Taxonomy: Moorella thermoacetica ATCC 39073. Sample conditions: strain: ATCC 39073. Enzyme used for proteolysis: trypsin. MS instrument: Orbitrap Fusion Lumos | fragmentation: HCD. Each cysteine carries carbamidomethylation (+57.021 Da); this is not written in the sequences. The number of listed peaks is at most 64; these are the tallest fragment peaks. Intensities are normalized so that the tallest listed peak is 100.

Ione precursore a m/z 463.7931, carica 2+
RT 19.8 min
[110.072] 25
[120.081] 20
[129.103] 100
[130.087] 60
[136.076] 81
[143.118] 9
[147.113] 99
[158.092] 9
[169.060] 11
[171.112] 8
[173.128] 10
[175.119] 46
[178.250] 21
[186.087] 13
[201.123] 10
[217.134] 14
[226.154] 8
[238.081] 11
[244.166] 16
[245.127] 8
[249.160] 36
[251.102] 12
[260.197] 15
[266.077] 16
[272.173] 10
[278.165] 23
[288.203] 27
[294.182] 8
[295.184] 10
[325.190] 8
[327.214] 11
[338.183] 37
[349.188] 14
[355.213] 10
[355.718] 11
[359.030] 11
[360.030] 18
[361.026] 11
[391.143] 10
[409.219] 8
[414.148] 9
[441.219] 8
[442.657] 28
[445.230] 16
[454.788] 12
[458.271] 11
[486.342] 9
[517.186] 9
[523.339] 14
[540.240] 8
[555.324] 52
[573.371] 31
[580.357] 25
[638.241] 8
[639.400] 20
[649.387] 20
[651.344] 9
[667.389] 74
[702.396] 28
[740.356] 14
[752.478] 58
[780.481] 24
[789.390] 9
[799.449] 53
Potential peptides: {"RGLPVGSIK": "confident"}
PTMs: none
Chemical formula: C41H75N13O11
Monoisotopic mass: 925.5709 Da
Bonds covered: 5 of 8
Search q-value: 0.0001
Source protein: Citrate lyase (Moth_0400, Q2RLF5)
Protein positions: 115-123
Protein's organism: Moorella thermoacetica
Fragment annotation:
[110.072] 25 (?)
[120.081] 20 (?)
[129.103] 100 (y1-H2O)
[130.087] 60 (y1-NH3)
[136.076] 81 (?)
[143.118] 9 (?)
[147.113] 99 (y1)
[158.092] 9 (?)
[169.060] 11 (?)
[171.112] 8 (?)
[173.128] 10 (?)
[175.119] 46 (?)
[178.250] 21 (?)
[186.087] 13 (?)
[201.123] 10 (?)
[217.134] 14 (?)
[226.154] 8 (?)
[238.081] 11 (?)
[244.166] 16 (?)
[245.127] 8 (?)
[249.160] 36 (?)
[251.102] 12 (?)
[260.197] 15 (y2)
[266.077] 16 (?)
[272.173] 10 (?)
[278.165] 23 (?)
[288.203] 27 (?)
[294.182] 8 (?)
[295.184] 10 (?)
[325.190] 8 (b7-H2O^2)
[327.214] 11 (b3)
[338.183] 37 (?)
[349.188] 14 (?)
[355.213] 10 (?)
[355.718] 11 (?)
[359.030] 11 (?)
[360.030] 18 (?)
[361.026] 11 (?)
[391.143] 10 (?)
[409.219] 8 (?)
[414.148] 9 (?)
[441.219] 8 (?)
[442.657] 28 (?)
[445.230] 16 (?)
[454.788] 12 (precursor-H2O^2)
[458.271] 11 (?)
[486.342] 9 (?)
[517.186] 9 (?)
[523.339] 14 (b5)
[540.240] 8 (?)
[555.324] 52 (?)
[573.371] 31 (?)
[580.357] 25 (b6)
[638.241] 8 (?)
[639.400] 20 (?)
[649.387] 20 (?)
[651.344] 9 (?)
[667.389] 74 (b7)
[702.396] 28 (?)
[740.356] 14 (?)
[752.478] 58 (?)
[780.481] 24 (?)
[789.390] 9 (?)
[799.449] 53 (?)